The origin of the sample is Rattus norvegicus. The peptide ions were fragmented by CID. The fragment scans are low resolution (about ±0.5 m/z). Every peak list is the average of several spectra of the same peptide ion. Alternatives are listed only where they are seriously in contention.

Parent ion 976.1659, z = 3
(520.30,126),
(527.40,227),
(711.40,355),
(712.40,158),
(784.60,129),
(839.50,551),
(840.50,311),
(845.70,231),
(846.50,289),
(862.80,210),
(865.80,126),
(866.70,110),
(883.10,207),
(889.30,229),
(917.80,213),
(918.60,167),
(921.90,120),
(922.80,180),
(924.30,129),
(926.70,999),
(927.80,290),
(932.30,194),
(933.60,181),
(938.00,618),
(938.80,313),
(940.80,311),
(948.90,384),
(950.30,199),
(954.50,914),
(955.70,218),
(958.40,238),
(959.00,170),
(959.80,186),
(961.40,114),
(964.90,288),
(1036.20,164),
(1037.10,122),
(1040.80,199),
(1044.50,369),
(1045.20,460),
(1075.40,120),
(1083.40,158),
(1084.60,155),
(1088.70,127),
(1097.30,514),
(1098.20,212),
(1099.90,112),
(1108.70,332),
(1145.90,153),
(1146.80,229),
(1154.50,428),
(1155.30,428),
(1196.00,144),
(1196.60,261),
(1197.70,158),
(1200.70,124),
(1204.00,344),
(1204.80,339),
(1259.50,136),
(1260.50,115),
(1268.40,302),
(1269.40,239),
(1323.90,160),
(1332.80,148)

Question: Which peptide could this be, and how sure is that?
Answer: DFEGAVDLLDKLNHYLEDKPSPPSVK
Conf.: almost certain

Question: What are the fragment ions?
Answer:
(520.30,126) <b5>,
(527.40,227) <y5>,
(711.40,355) <y7>,
(712.40,158) <y7 iso1>,
(784.60,129) <b14++>,
(839.50,551) <y8>,
(840.50,311) <y8 iso1>,
(845.70,231) <n/a>,
(846.50,289) <n/a>,
(862.80,210) <y15++>,
(865.80,126) <b15++ or b23+++>,
(866.70,110) <n/a>,
(883.10,207) <n/a>,
(889.30,229) <n/a>,
(917.80,213) <n/a>,
(918.60,167) <n/a>,
(921.90,120) <n/a>,
(922.80,180) <b16++>,
(924.30,129) <n/a>,
(926.70,999) <y16++>,
(927.80,290) <n/a>,
(932.30,194) <n/a>,
(933.60,181) <n/a>,
(938.00,618) <y25+++>,
(938.80,313) <n/a>,
(940.80,311) <n/a>,
(948.90,384) <n/a>,
(950.30,199) <n/a>,
(954.50,914) <y9>,
(955.70,218) <n/a>,
(958.40,238) <n/a>,
(959.00,170) <n/a>,
(959.80,186) <n/a>,
(961.40,114) <n/a>,
(964.90,288) <n/a>,
(1036.20,164) <n/a>,
(1037.10,122) <n/a>,
(1040.80,199) <y18++>,
(1044.50,369) <b18++>,
(1045.20,460) <n/a>,
(1075.40,120) <b10>,
(1083.40,158) <n/a>,
(1084.60,155) <n/a>,
(1088.70,127) <n/a>,
(1097.30,514) <y19++>,
(1098.20,212) <n/a>,
(1099.90,112) <n/a>,
(1108.70,332) <b19++>,
(1145.90,153) <n/a>,
(1146.80,229) <n/a>,
(1154.50,428) <y20++>,
(1155.30,428) <n/a>,
(1196.00,144) <n/a>,
(1196.60,261) <y11>,
(1197.70,158) <y11 iso1>,
(1200.70,124) <b21++>,
(1204.00,344) <y21++>,
(1204.80,339) <n/a>,
(1259.50,136) <n/a>,
(1260.50,115) <n/a>,
(1268.40,302) <y23++>,
(1269.40,239) <n/a>,
(1323.90,160) <n/a>,
(1332.80,148) <n/a>

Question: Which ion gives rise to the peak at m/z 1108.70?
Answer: The identity of the m/z 1108.70 peak is b19++: the first 19 residues (DFEGAVDLLDKLNHYLEDK), charge 2+.

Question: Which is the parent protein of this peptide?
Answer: Exocyst complex component 8 (Exoc8, O54924), residues 343 to 368.

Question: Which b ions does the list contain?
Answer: b5, b10, b14, b16, b18, b19 and b21.